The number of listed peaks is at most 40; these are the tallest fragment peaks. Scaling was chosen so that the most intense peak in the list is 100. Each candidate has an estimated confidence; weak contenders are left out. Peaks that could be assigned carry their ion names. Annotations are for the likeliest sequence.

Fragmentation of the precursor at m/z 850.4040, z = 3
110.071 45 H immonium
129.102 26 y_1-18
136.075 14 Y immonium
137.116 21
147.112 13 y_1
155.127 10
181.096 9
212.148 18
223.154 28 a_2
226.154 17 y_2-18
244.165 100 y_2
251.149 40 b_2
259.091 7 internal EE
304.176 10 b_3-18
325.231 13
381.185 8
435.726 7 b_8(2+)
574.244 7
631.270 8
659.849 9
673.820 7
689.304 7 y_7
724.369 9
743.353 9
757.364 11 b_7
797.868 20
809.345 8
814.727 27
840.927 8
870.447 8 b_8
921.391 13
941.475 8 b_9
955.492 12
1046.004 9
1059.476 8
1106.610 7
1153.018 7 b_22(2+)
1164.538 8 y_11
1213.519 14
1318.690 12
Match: HLATGNYLAAEENPSYKGDASDPK selected as M+1
Est. probability: 90%
Elemental formula: C110H166N30O40 | Species: Homo sapiens

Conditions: Sample: Homo sapiens. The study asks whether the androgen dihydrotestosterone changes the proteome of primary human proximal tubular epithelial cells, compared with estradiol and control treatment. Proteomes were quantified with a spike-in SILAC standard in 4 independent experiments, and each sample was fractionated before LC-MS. Experimental condition: material: primary proximal tubular epithelial cells; method: SILAC spike-in (heavy reference), Q Exactive. Fragmentation mode: HCD.